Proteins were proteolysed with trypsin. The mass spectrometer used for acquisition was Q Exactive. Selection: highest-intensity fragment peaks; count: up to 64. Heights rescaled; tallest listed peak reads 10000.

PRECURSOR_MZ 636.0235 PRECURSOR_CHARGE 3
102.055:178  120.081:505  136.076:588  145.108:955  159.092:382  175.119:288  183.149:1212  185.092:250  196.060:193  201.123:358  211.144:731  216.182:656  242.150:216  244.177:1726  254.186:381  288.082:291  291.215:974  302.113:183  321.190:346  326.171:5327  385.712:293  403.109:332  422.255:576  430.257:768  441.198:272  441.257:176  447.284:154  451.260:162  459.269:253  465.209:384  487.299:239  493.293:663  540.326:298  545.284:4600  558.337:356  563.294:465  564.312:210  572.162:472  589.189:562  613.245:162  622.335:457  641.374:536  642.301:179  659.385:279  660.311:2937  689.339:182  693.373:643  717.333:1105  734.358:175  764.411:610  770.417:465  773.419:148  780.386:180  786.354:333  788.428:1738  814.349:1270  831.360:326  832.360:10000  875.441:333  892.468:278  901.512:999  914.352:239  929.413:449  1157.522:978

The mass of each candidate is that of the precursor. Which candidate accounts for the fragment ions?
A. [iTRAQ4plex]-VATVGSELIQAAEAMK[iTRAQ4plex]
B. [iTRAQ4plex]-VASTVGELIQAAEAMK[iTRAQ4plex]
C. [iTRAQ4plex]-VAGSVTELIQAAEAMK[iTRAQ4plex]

Selected: C, [iTRAQ4plex]-VAGSVTELIQAAEAMK[iTRAQ4plex]. Number of matched b and y ions: 11 for A, 11 for B and 13 for C.

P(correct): 0.99
Fragment annotation:
mz,ion
788.428,b7
244.177,b1
901.512,b8
291.215,y1
145.108,intact tag
493.293,y3
216.182,a1
693.373,y5
764.411,y6
422.255,y2
641.374,b6-H2O
770.417,b7-H2O
622.335,y4
558.337,b5
875.441,y7-NH3
540.326,b5-H2O
659.385,b6
892.468,y7
459.269,b4
102.055,E immonium
441.257,b4-H2O